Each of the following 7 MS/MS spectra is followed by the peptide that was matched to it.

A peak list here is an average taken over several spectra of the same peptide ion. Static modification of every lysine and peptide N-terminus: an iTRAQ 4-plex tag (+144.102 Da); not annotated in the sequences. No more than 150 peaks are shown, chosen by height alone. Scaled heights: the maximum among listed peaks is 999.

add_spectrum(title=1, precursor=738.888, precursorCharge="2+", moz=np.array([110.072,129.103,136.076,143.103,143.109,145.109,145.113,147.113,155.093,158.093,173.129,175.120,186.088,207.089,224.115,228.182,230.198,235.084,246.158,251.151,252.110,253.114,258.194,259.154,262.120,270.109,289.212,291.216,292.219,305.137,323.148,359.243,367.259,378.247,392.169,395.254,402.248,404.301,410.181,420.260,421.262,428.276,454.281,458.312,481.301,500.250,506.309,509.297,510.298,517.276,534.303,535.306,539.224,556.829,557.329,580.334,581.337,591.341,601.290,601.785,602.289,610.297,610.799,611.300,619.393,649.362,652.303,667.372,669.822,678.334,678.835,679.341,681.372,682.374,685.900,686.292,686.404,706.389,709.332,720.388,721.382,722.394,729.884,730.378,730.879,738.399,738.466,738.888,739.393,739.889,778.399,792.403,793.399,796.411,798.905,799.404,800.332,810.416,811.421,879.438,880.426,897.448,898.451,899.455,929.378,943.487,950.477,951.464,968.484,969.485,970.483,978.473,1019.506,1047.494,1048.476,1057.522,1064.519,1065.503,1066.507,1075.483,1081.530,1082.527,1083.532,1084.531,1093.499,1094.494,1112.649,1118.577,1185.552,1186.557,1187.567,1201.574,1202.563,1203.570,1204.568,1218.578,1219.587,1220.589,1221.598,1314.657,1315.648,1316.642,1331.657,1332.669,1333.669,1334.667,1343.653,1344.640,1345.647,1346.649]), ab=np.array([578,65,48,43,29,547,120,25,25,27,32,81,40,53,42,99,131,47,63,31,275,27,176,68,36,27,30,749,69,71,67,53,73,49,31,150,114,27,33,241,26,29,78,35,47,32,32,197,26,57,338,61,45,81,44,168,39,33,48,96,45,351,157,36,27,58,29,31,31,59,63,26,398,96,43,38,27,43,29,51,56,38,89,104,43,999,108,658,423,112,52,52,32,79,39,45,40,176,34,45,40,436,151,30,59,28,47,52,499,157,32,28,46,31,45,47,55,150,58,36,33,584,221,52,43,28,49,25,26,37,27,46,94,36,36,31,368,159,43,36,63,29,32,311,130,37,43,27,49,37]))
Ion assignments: 110.07 imm H, 145.11 tag ion, 158.09 internal NA-CO, 186.09 internal NA, 224.12 internal HN-CO, 230.20 a1, 252.11 internal HN, 253.11 internal HN M+1, 258.19 b1, 262.12 internal FN, 291.22 y1, 292.22 y1 M+1, 323.15 internal HNA, 367.26 a2, 395.25 b2, 402.25 y2-H2O, 410.18 internal HNAS, 420.26 y2, 421.26 y2 M+1, 481.30 a3, 509.30 b3, 510.30 b3 M+1, 517.28 y3-NH3, 534.30 y3, 535.31 y3 M+1, 580.33 b4, 581.34 b4 M+1, 601.29 y9-H2O^2, 601.79 y9-NH3^2, 602.29 y9-NH3^2 M+1, 610.30 y9^2, 610.80 y9^2 M+1, 611.30 y9^2 M+2, 649.36 b5-H2O, 667.37 b5, 681.37 y4, 682.37 y4 M+1, 729.88 p-H2O^2, 730.38 p-NH3^2, 730.88 p-NH3^2 M+1, 738.89 p^2, 739.39 p^2 M+1, 739.89 p^2 M+2, 778.40 b6-H2O, 792.40 y5-H2O, 793.40 y5-H2O M+1, 796.41 b6, 810.42 y5, 811.42 y5 M+1, 879.44 y6-H2O, 880.43 y6-NH3, 897.45 y6, 898.45 y6 M+1, 899.46 y6 M+2, 943.49 b7, 950.48 y7-H2O, 951.46 y7-NH3, 968.48 y7, 969.49 y7 M+1, 970.48 y7 M+2, 1057.52 b8, 1064.52 y8-H2O, 1065.50 y8-NH3, 1066.51 y8-NH3 M+1, 1082.53 y8, 1083.53 y8 M+1, 1084.53 y8 M+2, 1186.56 b9, 1187.57 b9 M+1, 1201.57 y9-H2O, 1202.56 y9-NH3, 1203.57 y9-NH3 M+1, 1204.57 y9-NH3 M+2, 1219.59 y9, 1220.59 y9 M+1, 1221.60 y9 M+2
Assignment: IHNASEFNEK, 99%

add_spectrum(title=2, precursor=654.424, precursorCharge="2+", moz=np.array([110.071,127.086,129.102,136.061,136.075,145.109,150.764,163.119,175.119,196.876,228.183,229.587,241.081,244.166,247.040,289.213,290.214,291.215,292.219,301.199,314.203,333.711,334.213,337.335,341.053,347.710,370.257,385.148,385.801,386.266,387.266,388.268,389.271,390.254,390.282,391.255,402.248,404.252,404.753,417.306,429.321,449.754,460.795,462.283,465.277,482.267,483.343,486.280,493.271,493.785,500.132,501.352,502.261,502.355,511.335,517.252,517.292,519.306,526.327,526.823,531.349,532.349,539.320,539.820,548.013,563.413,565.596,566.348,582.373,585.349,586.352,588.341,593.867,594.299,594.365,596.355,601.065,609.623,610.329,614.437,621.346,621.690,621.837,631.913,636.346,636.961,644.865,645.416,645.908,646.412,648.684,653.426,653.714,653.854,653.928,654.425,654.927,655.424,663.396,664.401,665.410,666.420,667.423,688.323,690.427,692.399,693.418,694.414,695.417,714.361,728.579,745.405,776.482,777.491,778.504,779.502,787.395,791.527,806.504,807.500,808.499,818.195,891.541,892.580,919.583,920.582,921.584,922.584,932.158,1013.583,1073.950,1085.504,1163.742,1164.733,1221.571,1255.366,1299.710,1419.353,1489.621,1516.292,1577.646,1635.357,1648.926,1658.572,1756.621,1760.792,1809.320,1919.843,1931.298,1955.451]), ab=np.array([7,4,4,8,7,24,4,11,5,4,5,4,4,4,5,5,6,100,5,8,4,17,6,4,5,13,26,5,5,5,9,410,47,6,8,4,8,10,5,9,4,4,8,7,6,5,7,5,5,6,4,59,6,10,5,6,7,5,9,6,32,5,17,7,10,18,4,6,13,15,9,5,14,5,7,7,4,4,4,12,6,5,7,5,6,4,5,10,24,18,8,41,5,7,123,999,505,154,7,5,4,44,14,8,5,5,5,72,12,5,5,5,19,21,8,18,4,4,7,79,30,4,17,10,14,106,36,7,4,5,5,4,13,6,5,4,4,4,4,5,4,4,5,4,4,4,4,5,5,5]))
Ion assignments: 136.08 imm Y, 145.11 tag ion, 291.22 y1, 292.22 y1 M+1, 370.26 y2-H2O, 388.27 y2, 389.27 y2 M+1, 390.28 y2 M+2, 404.25 b4^2, 404.75 b4^2 M+1, 417.31 b1, 460.80 b5^2, 483.34 y3-H2O, 501.35 y3, 502.36 y3 M+1, 531.35 b2, 532.35 b2 M+1, 614.44 y4, 645.42 p-H2O^2, 645.91 p-NH3^2, 646.41 p-NH3^2 M+1, 654.43 p^2, 654.93 p^2 M+1, 655.42 p^2 M+2, 666.42 a3, 667.42 a3 M+1, 694.41 b3, 695.42 b3 M+1, 779.50 a4, 807.50 b4, 808.50 b4 M+1, 891.54 y6, 892.58 a5, 920.58 b5, 921.58 b5 M+1, 922.58 b5 M+2
Assignment: KNYILPK, 99%

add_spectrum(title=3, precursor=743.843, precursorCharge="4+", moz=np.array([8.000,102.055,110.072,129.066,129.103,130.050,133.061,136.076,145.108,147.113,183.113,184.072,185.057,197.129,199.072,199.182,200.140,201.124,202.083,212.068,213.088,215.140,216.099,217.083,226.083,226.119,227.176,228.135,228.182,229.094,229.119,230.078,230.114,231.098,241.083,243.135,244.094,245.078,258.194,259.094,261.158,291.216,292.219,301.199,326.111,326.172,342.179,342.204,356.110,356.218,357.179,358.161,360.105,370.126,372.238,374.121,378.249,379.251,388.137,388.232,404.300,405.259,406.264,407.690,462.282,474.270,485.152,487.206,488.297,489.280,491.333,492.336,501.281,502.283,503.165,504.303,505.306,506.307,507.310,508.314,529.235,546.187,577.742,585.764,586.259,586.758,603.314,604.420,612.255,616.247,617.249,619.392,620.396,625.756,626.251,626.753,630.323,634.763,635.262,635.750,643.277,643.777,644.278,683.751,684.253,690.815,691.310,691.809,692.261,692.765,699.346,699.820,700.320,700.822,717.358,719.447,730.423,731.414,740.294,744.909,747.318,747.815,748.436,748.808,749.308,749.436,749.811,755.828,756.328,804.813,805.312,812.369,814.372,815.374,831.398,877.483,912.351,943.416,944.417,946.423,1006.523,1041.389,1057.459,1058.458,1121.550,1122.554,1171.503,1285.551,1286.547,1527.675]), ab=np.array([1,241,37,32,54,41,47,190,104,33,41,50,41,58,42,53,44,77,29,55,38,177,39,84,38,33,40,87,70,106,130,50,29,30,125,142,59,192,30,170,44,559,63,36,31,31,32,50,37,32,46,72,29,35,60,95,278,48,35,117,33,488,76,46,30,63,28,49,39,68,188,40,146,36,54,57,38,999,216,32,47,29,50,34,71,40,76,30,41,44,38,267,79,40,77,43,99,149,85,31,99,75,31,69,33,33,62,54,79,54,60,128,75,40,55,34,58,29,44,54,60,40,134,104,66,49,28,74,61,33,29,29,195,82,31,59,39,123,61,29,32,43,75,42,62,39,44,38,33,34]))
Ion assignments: 102.06 imm E, 145.11 tag ion, 197.13 internal IT-H2O, 199.18 internal IL-CO, 200.14 internal NL-CO, 201.12 internal LD-CO, 215.14 internal IT, 216.10 internal TN, 217.08 internal DE-CO, 226.08 internal NE-H2O, 227.18 internal IL, 228.14 internal NL, 229.09 internal NN, 229.12 internal LD, 231.10 internal EE-CO, 241.08 internal EE-H2O, 243.14 internal LE, 244.09 internal NE, 245.08 internal DE, 258.19 b1, 259.09 internal EE, 291.22 y1, 292.22 y1 M+1, 342.18 internal NNL, 342.20 internal ILD, 356.11 internal DEE-H2O, 356.22 internal LEI, 357.18 internal NLE, 358.16 internal LDE, 370.13 internal EEE-H2O, 372.24 b2, 374.12 internal DEE, 388.14 internal EEE, 388.23 y2-NH3, 405.26 y2, 406.26 y2 M+1, 487.21 internal LDEE, 488.30 y3-H2O, 489.28 y3-NH3, 501.28 b3, 502.28 b3 M+1, 503.17 internal DEEE, 506.31 y3, 507.31 y3 M+1, 508.31 y3 M+2, 619.39 y4, 620.40 y4 M+1, 630.32 b4, 699.35 b5-H3PO4, 730.42 y5-H2O, 731.41 y5-NH3, 748.44 y5, 749.44 y5 M+1, 814.37 b6-H3PO4, 815.37 b6-H3PO4 M+1, 877.48 y6, 912.35 b6, 943.42 b7-H3PO4, 944.42 b7-H3PO4 M+1, 1006.52 y7, 1041.39 b7, 1057.46 b8-H3PO4, 1058.46 b8-H3PO4 M+1, 1121.55 y8, 1122.55 y8 M+1, 1171.50 b9-H3PO4, 1285.55 b10-H3PO4, 1286.55 b10-H3PO4 M+1, 1527.68 b12-H3PO4
Assignment: LNEES(ph)DENNNLEILDEEEITNK, 99%

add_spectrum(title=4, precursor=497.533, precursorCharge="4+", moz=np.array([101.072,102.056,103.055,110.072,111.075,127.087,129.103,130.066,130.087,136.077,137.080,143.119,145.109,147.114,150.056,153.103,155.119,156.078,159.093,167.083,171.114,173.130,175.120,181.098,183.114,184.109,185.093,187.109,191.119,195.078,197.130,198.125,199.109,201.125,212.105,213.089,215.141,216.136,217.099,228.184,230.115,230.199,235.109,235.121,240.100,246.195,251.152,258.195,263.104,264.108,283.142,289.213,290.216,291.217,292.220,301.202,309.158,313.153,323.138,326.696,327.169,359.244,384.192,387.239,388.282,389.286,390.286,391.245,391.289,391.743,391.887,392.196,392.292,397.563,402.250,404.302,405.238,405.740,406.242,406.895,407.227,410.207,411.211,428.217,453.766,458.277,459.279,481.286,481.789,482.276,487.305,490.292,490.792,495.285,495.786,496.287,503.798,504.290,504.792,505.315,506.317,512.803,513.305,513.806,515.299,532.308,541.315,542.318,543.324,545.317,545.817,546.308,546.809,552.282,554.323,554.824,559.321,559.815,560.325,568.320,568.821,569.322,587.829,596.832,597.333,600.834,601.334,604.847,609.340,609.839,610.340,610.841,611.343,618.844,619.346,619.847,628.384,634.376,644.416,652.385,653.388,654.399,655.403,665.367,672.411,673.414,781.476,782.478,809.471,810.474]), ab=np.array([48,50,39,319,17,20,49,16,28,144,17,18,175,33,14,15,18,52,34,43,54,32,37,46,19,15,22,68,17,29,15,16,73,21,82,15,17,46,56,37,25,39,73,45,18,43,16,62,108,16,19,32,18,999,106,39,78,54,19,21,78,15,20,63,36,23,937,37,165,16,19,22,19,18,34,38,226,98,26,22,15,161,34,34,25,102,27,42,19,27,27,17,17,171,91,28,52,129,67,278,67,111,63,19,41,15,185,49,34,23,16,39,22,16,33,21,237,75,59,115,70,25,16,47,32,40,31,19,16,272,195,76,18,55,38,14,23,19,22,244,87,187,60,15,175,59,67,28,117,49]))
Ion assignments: 101.07 imm Q, 102.06 imm E, 110.07 imm H, 111.08 imm H M+1, 145.11 tag ion, 171.11 internal PT-CO, 173.13 internal TV-CO, 181.10 internal PT-H2O, 183.11 internal TV-H2O, 197.13 internal TL-H2O, 199.11 internal PT, 201.13 internal TV, 212.11 internal TQ-H2O, 215.14 internal TL, 230.12 internal TQ, 230.20 a1, 235.11 internal FD-CO, 235.12 internal HP, 251.15 internal LH, 258.20 b1, 263.10 internal FD, 264.11 internal FD M+1, 291.22 y1, 292.22 y1 M+1, 309.16 internal PTQ-H2O, 326.70 y4^2, 327.17 internal PTQ, 359.24 a2, 387.24 b2, 390.29 y2, 391.29 y2 M+1, 405.24 b6^2, 405.74 b6^2 M+1, 406.24 b6^2 M+2, 428.22 internal PTQT, 453.77 b7^2, 458.28 b3, 459.28 b3 M+1, 482.28 y7-NH3^2, 487.31 y3-H2O, 495.29 b8-H2O^2, 495.79 b8-H2O^2 M+1, 496.29 b8-H2O^2 M+2, 504.29 b8^2, 504.79 b8^2 M+1, 505.32 y3, 506.32 y3 M+1, 532.31 y8-H2O^2, 559.32 b4, 560.33 b4 M+1, 568.32 b9^2, 568.82 b9^2 M+1, 569.32 b9^2 M+2, 609.84 b10-H2O^2, 610.34 b10-H2O^2 M+1, 610.84 b10-H2O^2 M+2, 611.34 b10-H2O^2 M+3, 618.84 b10^2, 619.35 b10^2 M+1, 619.85 b10^2 M+2, 634.38 y4-H2O, 644.42 a5, 652.39 y4, 653.39 y4 M+1, 654.40 b5-H2O, 655.40 b5-H2O M+1, 672.41 b5, 673.41 b5 M+1, 781.48 a6, 782.48 a6 M+1, 809.47 b6, 810.47 b6 M+1
Assignment: LEATLHPTQTVFDVK, 99%

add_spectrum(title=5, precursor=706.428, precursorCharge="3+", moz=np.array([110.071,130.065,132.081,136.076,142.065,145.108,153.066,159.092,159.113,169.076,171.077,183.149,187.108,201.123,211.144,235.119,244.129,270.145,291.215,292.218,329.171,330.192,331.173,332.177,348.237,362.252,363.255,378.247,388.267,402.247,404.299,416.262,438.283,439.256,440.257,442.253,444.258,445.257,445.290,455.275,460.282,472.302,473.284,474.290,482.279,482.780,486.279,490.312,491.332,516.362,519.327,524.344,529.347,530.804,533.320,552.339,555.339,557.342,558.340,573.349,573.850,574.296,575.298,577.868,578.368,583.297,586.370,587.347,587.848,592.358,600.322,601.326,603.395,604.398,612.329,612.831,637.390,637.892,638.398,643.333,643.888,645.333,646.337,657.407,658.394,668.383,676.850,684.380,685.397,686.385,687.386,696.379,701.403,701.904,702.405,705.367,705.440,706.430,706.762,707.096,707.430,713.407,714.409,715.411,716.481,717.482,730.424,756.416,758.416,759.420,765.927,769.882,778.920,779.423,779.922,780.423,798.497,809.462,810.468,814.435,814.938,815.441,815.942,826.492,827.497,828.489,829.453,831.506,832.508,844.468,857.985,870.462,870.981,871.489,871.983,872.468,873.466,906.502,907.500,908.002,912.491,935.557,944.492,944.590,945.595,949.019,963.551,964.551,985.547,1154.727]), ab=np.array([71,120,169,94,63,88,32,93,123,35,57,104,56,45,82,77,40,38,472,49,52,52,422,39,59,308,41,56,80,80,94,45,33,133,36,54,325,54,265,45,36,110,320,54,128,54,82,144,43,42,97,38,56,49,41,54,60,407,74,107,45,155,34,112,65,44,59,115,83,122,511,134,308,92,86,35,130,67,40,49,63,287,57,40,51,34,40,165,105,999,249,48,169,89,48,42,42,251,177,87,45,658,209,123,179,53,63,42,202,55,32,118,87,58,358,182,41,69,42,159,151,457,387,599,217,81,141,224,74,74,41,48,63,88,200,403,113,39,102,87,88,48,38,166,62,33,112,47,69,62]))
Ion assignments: 110.07 imm H, 145.11 tag ion, 291.22 y1, 292.22 y1 M+1, 362.25 y2, 363.26 y2 M+1, 439.26 internal PLID, 440.26 internal PLID M+1, 472.30 y3-H2O, 473.28 y3-NH3, 474.29 y3-NH3 M+1, 482.28 b7^2, 482.78 b7^2 M+1, 486.28 b3, 490.31 y3, 530.80 b8^2, 552.34 internal PLIDL, 577.87 y9^2, 578.37 y9^2 M+1, 583.30 b4-NH3, 586.37 y4-NH3, 587.35 b9^2, 587.85 b9^2 M+1, 600.32 b4, 601.33 b4 M+1, 603.40 y4, 604.40 y4 M+1, 637.39 y10-H2O^2, 637.89 y10-H2O^2 M+1, 638.40 y10-H2O^2 M+2, 643.89 b10^2, 696.38 b5-NH3, 701.40 b11^2, 701.90 b11^2 M+1, 702.41 b11^2 M+2, 706.43 p^3, 706.76 p^3 M+1, 707.10 p^3 M+2, 707.43 p^3 M+3, 713.41 b5, 714.41 b5 M+1, 715.41 b5 M+2, 716.48 y5, 717.48 y5 M+1, 798.50 a6, 809.46 b6-NH3, 810.47 b6-NH3 M+1, 826.49 b6, 827.50 b6 M+1, 828.49 b6 M+2, 831.51 y6, 832.51 y6 M+1, 935.56 a7, 944.59 y7, 945.60 y7 M+1, 963.55 b7, 964.55 b7 M+1, 1154.73 y9
Assignment: LNNNLLHPLIDLLQAK, 99%

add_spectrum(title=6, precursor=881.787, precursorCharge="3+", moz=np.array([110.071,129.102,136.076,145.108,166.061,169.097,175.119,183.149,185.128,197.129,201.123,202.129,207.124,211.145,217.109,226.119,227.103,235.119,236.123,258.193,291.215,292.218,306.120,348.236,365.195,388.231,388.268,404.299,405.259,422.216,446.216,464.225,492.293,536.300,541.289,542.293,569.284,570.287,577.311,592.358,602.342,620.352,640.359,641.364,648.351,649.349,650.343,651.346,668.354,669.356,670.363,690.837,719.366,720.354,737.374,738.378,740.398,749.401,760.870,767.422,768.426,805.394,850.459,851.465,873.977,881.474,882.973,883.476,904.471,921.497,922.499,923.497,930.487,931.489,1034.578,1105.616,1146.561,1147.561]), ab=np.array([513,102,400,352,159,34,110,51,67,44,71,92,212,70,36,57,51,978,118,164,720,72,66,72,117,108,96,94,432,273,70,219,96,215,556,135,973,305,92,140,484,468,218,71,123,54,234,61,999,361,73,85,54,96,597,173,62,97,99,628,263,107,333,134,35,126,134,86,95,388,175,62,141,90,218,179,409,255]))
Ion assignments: 110.07 imm H, 136.08 imm Y, 145.11 tag ion, 185.13 internal AL, 201.12 internal IS, 202.13 b1, 207.12 internal PH-CO, 235.12 internal PH, 236.12 internal PH M+1, 291.22 y1, 292.22 y1 M+1, 365.20 b2, 388.23 y2-NH3, 405.26 y2, 422.22 b3, 464.23 internal PHSAA, 536.30 y3, 541.29 a4, 542.29 a4 M+1, 569.28 b4, 570.29 b4 M+1, 577.31 internal PHSAAL, 640.36 a5, 641.36 a5 M+1, 650.34 y4, 651.35 y4 M+1, 668.35 b5, 669.36 b5 M+1, 670.36 b5 M+2, 690.84 b11^2, 719.37 y5-H2O, 720.35 y5-NH3, 737.37 y5, 738.38 y5 M+1, 740.40 y13-H2O^2, 749.40 y13^2, 760.87 b13-H2O^2, 767.42 b6, 768.43 b6 M+1, 805.39 b14^2, 850.46 y6, 851.47 y6 M+1, 904.47 y7-NH3, 921.50 y7, 922.50 y7 M+1, 923.50 y7 M+2, 930.49 b7, 931.49 b7 M+1, 1034.58 y8, 1105.62 y9, 1146.56 b9, 1147.56 b9 M+1
Assignment: GYGFVVYTDPHSAALAISNMNK, 99%

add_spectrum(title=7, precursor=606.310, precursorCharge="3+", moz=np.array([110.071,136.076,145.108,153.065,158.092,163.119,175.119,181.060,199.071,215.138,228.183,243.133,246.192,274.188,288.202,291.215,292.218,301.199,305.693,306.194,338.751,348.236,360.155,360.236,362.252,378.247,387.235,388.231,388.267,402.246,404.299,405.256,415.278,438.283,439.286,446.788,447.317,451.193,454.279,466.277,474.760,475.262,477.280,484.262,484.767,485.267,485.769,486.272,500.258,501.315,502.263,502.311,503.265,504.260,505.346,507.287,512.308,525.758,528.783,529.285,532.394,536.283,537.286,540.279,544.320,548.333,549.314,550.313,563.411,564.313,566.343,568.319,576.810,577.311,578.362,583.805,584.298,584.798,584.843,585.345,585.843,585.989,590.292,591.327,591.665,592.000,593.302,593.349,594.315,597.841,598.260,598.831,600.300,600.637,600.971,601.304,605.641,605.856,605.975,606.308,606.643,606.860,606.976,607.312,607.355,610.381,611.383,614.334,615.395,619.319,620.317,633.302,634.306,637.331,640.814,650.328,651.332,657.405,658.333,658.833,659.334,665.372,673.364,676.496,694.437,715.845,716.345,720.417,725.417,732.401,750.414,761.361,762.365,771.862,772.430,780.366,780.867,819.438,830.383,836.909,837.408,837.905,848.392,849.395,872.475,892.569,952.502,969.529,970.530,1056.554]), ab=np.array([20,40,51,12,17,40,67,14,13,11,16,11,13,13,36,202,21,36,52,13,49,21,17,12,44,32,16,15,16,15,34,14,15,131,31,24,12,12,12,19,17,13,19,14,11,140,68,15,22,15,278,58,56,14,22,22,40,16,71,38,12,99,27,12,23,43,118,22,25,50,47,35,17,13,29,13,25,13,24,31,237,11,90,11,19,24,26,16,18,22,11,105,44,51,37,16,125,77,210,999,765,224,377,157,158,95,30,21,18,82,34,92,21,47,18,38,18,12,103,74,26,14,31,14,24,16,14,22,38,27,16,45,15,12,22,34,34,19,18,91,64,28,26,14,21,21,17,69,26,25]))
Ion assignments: 136.08 imm Y, 145.11 tag ion, 158.09 y1-NH3, 175.12 y1, 305.69 y3^2, 306.19 y3^2 M+1, 360.16 internal PFD, 387.24 b2, 447.32 y2, 485.27 y6^2, 485.77 y6^2 M+1, 486.27 y6^2 M+2, 502.26 b3, 503.27 b3 M+1, 504.26 b3 M+2, 528.78 y7^2, 529.29 y7^2 M+1, 583.81 y8-H2O^2, 584.30 y8-NH3^2, 584.80 y8-NH3^2 M+1, 593.35 y3-NH3, 600.30 p-H2O^3, 600.64 p-H2O^3 M+1, 600.97 p-H2O^3 M+2, 601.30 p-H2O^3 M+3, 606.31 p^3, 606.64 p^3 M+1, 606.98 p^3 M+2, 607.31 p^3 M+3, 610.38 y3, 611.38 y3 M+1, 633.30 b4, 634.31 b4 M+1, 658.33 y9^2, 658.83 y9^2 M+1, 659.33 y9^2 M+2, 715.85 y10^2, 716.35 y10^2 M+1, 761.36 b5, 762.37 b5 M+1, 780.37 y11^2, 780.87 y11^2 M+1, 830.38 b6-H2O, 848.39 b6, 849.40 b6 M+1, 872.48 y5, 952.50 y6-NH3, 969.53 y6, 970.53 y6 M+1, 1056.55 y7
Assignment: LEDMQSPFDYKR, 99%

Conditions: Species: Plasmodium falciparum. Method used for fragmentation: HCD.